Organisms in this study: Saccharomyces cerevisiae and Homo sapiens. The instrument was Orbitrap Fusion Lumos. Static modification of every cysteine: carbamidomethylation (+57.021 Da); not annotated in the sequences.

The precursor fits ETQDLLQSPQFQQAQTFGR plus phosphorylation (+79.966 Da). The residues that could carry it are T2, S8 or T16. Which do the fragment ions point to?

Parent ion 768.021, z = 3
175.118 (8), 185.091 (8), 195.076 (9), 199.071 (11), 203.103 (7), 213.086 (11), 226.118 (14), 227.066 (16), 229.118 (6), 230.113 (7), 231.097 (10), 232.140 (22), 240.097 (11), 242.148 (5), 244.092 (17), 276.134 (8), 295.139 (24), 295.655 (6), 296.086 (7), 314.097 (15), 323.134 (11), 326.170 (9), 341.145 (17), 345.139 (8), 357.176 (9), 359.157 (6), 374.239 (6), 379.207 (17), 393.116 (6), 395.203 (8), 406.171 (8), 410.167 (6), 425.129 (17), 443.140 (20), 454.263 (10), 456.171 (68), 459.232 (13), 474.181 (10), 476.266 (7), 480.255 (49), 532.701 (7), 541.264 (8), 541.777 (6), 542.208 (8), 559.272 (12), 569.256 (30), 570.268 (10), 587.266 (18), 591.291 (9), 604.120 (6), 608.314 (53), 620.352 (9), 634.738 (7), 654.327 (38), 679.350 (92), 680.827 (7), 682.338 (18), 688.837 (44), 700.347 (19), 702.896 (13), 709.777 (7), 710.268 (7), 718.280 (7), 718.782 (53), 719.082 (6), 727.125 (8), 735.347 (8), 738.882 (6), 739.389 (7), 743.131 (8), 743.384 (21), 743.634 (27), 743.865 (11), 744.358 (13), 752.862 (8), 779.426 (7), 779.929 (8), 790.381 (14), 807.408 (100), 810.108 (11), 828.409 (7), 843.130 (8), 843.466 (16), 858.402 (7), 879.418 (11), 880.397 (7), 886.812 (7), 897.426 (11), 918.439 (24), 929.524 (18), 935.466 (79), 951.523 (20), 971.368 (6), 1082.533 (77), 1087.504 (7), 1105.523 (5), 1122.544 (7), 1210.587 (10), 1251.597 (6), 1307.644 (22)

Localization to S8 is in line with b4 at 474.181, b5 at 587.266 and b6 at 700.347; localization to T2 is not. With the modification on S8 there is a fit to y6 at 679.350, y7 at 807.408 and y8 at 935.466; with it on T16 there is not. The modification sits at S8, so the peptide is ETQDLLQS(+79.97)PQFQQAQTFGR.

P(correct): 0.99
Peak labels: y1 = 175.118, y2 = 232.140, y3 = 379.207, y4 = 480.255, y5 = 608.314, y6 = 679.350, y7 = 807.408, y8 = 935.466, y9 = 1082.533, y10 = 1210.587, y11 = 1307.644, y11++ = 654.327, y14++ = 858.402, b2 = 231.097, b3 = 359.157, b4 = 474.181, b5 = 587.266, b6 = 700.347, b7 = 828.409, y5-NH3 = 591.291, y5-H2O++ = 295.655, y7-NH3 = 790.381, y7-H2O++ = 395.203, y8-NH3 = 918.439, y8-H2O++ = 459.232, y12-H3PO4++ = 688.837, y13-H3PO4++ = 752.862, b2-H2O = 213.086, b3-H2O = 341.145, b4-H2O = 456.171, b5-H2O = 569.256, b6-H2O = 682.338, b8-H3PO4 = 897.426, b10-H3PO4 = 1122.544, a2 = 203.103, a5 = 559.272, int. PQ = 226.118, int. DL = 229.118, int. TQ = 230.113, int. LQ = 242.148, int. QD = 244.092, int. QF = 276.134, int. TQD = 345.139, int. QDL = 357.176, int. QS(+79.97)P = 393.116, b5-H2O isotope = 570.268